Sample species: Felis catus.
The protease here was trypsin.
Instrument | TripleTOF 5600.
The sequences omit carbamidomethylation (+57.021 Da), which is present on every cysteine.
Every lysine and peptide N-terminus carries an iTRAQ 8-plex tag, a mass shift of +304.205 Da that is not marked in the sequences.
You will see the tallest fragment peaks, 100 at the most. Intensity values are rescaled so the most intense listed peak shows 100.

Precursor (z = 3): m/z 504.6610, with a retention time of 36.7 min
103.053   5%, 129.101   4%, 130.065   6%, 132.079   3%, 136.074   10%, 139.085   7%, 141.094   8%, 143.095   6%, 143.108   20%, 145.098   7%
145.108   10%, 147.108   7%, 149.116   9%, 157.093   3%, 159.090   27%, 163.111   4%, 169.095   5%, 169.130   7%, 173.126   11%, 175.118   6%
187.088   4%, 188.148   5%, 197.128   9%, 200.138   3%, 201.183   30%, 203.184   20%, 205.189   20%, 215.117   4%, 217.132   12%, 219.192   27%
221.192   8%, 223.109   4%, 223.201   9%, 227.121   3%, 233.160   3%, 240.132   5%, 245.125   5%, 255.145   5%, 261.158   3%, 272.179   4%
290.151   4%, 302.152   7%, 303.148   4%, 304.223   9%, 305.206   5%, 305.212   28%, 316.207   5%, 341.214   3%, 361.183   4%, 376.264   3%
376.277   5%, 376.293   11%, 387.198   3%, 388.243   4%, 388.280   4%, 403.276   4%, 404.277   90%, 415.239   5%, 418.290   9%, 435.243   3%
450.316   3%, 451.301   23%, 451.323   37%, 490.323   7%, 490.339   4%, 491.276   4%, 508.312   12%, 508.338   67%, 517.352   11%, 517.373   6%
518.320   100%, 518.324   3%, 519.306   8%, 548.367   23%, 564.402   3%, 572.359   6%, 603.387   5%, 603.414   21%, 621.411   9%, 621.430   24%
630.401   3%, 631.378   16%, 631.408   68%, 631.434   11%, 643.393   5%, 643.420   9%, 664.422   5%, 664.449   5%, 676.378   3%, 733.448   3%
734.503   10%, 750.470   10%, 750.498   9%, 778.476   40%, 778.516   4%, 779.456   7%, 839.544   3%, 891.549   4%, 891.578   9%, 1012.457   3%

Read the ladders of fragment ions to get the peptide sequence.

Precursor record: m/z 504.6610 | charge 3+ | neutral mass 1510.961 Da.

From the C-terminus, the y series, with water plus one proton (19.018) as its origin:
y1 451.323: +432.305 = K(+304.21)
y2 508.338: +57.015 = G
y3 621.430: +113.092 = L/I
y4 734.503: +113.073 = L/I
Final y -> MH+: 777.47 = a stretch that the mass alone does not identify

b series, reading in from the N-terminus, initial value a proton (1.007):
b1 404.277: +403.270 = V with the terminal +304.21
b2 518.324: +114.047 = N
b3 631.408: +113.084 = L/I
b4 778.476: +147.068 = F
b5 891.549: +113.073 = L/I
End of the b ladder to MH+ - H2O: 602.41 = a stretch that the mass alone does not identify

Calculated mass 1510.970 Da; matched peptide VNLFILGK. Note that the steps do not separate L from I.

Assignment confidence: 0.99
Peak assignments:
mz,ion
451.323,y1
508.338,y2
621.430,y3
734.503,y4
404.277,b1
518.324,b2
631.408,b3
778.476,b4
891.549,b5
376.293,a1
490.323,a2
603.414,a3
305.212,whole tag